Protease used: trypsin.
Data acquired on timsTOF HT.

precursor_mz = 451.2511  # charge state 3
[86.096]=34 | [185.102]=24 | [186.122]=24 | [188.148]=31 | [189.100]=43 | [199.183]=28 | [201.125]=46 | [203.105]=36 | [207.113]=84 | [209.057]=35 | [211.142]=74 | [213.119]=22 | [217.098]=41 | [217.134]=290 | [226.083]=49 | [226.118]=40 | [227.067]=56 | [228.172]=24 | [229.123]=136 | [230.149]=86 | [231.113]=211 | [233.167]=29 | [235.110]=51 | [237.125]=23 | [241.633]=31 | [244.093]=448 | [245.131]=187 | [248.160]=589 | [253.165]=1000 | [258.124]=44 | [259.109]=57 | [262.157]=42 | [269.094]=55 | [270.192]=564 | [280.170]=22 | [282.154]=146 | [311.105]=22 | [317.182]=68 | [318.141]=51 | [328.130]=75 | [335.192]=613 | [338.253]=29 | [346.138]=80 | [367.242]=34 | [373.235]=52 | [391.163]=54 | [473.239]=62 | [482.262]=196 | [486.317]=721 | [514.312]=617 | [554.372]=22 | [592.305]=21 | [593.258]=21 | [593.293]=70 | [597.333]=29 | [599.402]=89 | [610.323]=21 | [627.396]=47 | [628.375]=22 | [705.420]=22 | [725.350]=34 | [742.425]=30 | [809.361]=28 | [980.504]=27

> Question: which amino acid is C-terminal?
Lysine (K)

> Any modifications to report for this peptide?
No, nothing to report.

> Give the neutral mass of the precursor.
Applying (m/z − 1.00728) × 3 yields 1350.731 Da.

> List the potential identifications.
IRPFLDQFSTK
Certainty: near certain, 99%

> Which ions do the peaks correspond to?
248.160 y2, 335.192 y3, 482.262 y4, 241.633 y4(2+), 610.323 y5, 725.350 y6, 270.192 b2, 367.242 b3, 514.312 b4, 627.396 b5, 742.425 b6, 230.149 y2-H2O, 317.182 y3-H2O, 592.305 y5-H2O, 593.293 y5-NH3, 253.165 b2-NH3, 486.317 a4, 599.402 a5, 217.134 internal PF-CO, 244.093 internal DQ, 245.131 internal PF, 391.163 internal DQF, 473.239 internal PFLD, 86.096 Imm-L/I

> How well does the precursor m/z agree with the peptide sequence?
Using the theoretical m/z of 451.2505, one obtains an error of +1.4 ppm.